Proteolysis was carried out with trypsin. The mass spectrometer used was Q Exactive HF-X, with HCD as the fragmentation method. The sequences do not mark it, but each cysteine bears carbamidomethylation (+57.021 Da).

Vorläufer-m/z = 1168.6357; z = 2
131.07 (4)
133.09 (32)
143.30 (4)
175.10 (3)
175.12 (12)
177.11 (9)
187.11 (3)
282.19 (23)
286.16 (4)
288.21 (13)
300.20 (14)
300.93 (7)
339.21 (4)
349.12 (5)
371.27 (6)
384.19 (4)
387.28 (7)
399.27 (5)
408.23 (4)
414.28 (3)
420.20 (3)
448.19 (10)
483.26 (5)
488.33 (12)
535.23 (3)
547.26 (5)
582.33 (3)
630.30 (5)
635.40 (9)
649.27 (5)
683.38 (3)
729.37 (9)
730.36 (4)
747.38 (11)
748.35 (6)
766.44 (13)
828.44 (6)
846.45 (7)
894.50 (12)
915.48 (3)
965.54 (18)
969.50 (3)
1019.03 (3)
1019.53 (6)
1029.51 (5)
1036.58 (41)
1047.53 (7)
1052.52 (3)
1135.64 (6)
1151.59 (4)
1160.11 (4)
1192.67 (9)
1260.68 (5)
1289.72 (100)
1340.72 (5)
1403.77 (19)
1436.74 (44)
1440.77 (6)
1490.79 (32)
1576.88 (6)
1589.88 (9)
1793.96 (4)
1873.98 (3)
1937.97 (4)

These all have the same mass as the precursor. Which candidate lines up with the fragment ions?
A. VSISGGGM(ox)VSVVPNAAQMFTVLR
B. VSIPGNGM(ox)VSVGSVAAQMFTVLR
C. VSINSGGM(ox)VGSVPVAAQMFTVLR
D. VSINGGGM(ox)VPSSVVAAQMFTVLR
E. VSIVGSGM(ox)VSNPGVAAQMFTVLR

E.

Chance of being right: 90%
Peaks accounted for: y1 = 175.12; b2 = 187.11; b3-H2O = 282.19; y2 = 288.21; b3 = 300.20; internal GSGM(ox) = 349.12; a4 = 371.27; y3 = 387.28; b4 = 399.27; internal M(ox)VSN = 448.19; y4 = 488.33; b7-H2O = 582.33; y5 = 635.40; b8-CH4SO = 683.38; b8-H2O = 729.37; b8 = 747.38; y6 = 766.44; b9-H2O = 828.44; b9 = 846.45; y7 = 894.50; b10-H2O = 915.48; y8 = 965.54; y19^2+ = 969.50; y20^2+ = 1019.03; a11 = 1019.53; b11-H2O = 1029.51; y9 = 1036.58; b11 = 1047.53; y10 = 1135.64; parent-NH3^2+ = 1160.11; y11 = 1192.67; y12 = 1289.72; y13 = 1403.77; y14 = 1490.79; y15 = 1589.88; y19-CH4SO = 1873.98; y19 = 1937.97